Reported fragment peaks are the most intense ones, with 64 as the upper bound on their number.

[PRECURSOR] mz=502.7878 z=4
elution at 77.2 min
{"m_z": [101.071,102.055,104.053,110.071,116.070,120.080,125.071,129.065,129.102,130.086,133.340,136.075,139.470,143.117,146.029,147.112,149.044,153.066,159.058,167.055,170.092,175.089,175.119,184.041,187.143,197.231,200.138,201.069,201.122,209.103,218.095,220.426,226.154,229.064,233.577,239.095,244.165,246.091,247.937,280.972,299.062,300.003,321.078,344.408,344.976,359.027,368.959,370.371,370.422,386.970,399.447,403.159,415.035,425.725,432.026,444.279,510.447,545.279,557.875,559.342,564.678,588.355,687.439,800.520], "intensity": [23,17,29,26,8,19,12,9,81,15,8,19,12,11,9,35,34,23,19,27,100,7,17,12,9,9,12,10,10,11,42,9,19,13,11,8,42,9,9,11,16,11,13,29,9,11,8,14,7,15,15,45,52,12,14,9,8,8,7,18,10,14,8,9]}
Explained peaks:
y1: 147.112
y2: 244.165
y5: 559.342
y6: 687.439
y7: 800.520
y15^3: 564.678
y16^3: 588.355
b2: 246.091
y1-18: 129.102
y1-17: 130.086
y2-18: 226.154
b2-17: 229.064
a2: 218.095
int IKTT: 444.279
imm E: 102.055
imm M: 104.053
imm H: 110.071
Best match: NMAGSLVRHEIIKTTLPK
Estimated probability: 0.90
Matched intensity: 34%
Bonds covered: 7 of 17
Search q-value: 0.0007
From protein: Large ribosomal subunit protein bL17 (rplQ, P0AG46)
Position in protein: 23-40
Observed mass: 2007.122 Da

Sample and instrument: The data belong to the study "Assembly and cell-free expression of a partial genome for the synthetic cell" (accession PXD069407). The sample: material: cell-free expression reaction (PURE system); time: 16 h at 37 °C; extract: tryptic digest. Protein cleavage by trypsin. Source instrument: Q Exactive.